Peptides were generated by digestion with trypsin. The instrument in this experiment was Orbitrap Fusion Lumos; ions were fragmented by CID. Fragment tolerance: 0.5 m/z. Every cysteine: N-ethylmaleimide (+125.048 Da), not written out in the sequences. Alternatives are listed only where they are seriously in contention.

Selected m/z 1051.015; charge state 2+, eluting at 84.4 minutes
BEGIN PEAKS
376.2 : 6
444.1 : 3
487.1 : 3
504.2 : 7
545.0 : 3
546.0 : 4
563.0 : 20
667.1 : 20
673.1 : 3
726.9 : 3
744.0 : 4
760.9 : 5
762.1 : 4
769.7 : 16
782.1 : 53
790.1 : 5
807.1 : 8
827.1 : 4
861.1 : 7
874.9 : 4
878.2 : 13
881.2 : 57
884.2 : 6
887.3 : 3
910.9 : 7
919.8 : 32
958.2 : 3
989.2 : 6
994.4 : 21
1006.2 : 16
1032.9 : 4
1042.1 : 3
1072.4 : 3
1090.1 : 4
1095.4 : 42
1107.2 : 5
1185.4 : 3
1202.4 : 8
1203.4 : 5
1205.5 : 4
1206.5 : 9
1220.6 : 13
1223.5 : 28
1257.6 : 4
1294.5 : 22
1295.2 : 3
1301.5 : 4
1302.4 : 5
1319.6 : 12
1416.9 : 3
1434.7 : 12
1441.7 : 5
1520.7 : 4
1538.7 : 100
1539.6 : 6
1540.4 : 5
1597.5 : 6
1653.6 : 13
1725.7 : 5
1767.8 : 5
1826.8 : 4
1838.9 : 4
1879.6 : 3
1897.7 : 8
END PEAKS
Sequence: YVANDPFAQTIVDYQTAGK (confident)
Molecular formula: C95H141N23O31
Explained intensity: 88%
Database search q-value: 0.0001
Residues whose order the peaks leave open: Y1-V2, G18-K19
Peak assignments: [(376.2, "y4"), (504.2, "y5"), (667.1, "y6"), (782.1, "y7"), (881.2, "y8"), (994.4, "y9"), (1095.4, "y10"), (1223.5, "y11"), (1294.5, "y12"), (1441.7, "y13"), (1538.7, "y14"), (769.7, "y14 2+"), (1653.6, "y15"), (1767.8, "y16"), (1838.9, "y17"), (919.8, "y17 2+"), (563.0, "b5"), (807.1, "b7"), (878.2, "b8"), (1006.2, "b9"), (1107.2, "b10"), (1220.6, "b11"), (1319.6, "b12"), (1434.7, "b13"), (1597.5, "b14"), (1725.7, "b15"), (1826.8, "b16"), (1897.7, "b17"), (487.1, "y5-NH3"), (1205.5, "y11-H2O"), (1206.5, "y11-NH3"), (1520.7, "y14-H2O"), (545.0, "b5-H2O"), (546.0, "b5-NH3"), (790.1, "b7-NH3"), (861.1, "b8-NH3"), (989.2, "b9-NH3"), (1202.4, "b11-H2O"), (1301.5, "b12-H2O"), (1302.4, "b12-NH3"), (1879.6, "b17-H2O"), (1539.6, "y14 M+1")]